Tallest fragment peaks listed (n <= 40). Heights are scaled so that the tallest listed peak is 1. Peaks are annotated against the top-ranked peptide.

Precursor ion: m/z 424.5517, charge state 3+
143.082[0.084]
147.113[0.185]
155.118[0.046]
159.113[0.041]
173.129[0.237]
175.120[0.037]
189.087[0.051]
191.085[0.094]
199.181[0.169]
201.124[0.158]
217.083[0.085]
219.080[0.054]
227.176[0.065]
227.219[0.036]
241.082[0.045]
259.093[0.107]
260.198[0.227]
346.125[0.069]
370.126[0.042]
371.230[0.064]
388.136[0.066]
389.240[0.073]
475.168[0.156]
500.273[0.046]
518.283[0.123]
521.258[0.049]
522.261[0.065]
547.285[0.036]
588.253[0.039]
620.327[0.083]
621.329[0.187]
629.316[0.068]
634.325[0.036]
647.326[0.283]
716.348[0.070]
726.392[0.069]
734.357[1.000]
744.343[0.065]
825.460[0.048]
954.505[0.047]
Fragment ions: 147.113 y1, 260.198 y2, 389.240 y3, 518.283 y4, 647.326 y5, 201.124 b2, 371.230 y3-H2O, 500.273 y4-H2O, 629.316 y5-H2O, 173.129 a2, 370.126 internal EEE-H2O, 388.136 internal EEE
Top candidate: LSTPPEEEEIK
Chance of being right: 0.90
Mods: none
Theoretical neutral mass: 1270.6293 Da
Share of listed intensity explained: 35%
Residues whose order the peaks leave open: L1-S2, T3-E6

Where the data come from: The sample under study is from Danio rerio. Proteolysis: trypsin. Dissociation method: HCD.